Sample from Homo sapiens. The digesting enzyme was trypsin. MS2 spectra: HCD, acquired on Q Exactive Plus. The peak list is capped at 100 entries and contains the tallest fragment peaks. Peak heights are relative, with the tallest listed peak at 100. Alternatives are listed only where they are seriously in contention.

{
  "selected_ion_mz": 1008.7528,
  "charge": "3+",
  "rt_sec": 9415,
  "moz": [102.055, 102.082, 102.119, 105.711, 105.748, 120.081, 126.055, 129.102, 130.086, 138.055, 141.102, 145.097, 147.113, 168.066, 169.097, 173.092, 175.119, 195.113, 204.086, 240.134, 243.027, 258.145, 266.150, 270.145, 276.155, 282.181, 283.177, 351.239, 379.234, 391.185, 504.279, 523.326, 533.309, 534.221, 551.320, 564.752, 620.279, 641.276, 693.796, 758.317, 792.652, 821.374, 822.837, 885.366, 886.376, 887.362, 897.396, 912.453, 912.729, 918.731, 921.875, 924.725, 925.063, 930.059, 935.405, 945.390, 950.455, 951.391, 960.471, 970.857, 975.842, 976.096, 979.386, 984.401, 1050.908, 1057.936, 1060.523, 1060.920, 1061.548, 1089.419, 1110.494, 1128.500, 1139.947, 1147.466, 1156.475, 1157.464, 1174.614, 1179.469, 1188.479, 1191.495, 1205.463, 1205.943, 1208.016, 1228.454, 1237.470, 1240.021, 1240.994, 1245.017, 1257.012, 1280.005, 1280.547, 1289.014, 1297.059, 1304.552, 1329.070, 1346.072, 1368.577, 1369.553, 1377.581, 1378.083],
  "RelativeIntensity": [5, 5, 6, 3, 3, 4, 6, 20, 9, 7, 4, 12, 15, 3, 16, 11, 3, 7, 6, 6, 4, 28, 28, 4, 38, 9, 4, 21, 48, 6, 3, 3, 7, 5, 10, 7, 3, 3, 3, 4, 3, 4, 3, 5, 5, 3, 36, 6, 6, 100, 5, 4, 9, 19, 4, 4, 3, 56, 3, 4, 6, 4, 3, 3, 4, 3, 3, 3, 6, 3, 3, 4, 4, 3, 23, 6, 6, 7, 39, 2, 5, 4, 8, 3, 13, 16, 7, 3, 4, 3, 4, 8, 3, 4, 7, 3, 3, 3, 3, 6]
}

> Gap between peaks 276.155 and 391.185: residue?
With a residue mass of 115.027, aspartate (D) matches the gap of 115.030.

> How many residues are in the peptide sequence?
It has 26 residues.

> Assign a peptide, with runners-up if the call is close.
* TAPPALPTGYDS[+79.9663]EEEEESRPM[+15.9949]SYDEK	secure, 99%

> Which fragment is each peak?
951.391	y24+++
379.234	internal PPAL
1188.479	y20-H3PO4++
276.155	y2
258.145	y2-H2O
266.150	internal APP
129.102	y1-H2O
147.113	y1
1237.470	y20++
145.097	a2
173.092	b2
551.320	b6
130.086	y1-NH3
282.181	internal PAL
564.752	y9++
533.309	b6-H2O
1329.070	y23-H3PO4++
391.185	y3
1378.083	y24-H3PO4++ iso1
102.055	Imm-E
1205.463	y20-CH4SO++
534.221	internal PTGYD
886.376	y7 iso1
921.875	y15-H3PO4++
885.366	y7
1128.500	y9
821.374	y7-CH4SO
1280.547	y22-H3PO4++
976.096	prec-H3PO4+++
270.145	b3
758.317	y12++
1139.947	y19-H3PO4++
970.857	y15++
979.386	y16-H3PO4++
693.796	y11++
523.326	a6
1228.454	y20-H2O++
1089.419	y18-H3PO4++
822.837	y13++
1245.017	y21-H3PO4++
641.276	y5
887.362	y14++
1368.577	y11-H2O
1377.581	y24-H3PO4++
1110.494	y9-H2O
1369.553	y11-NH3
1060.920	y17-H3PO4++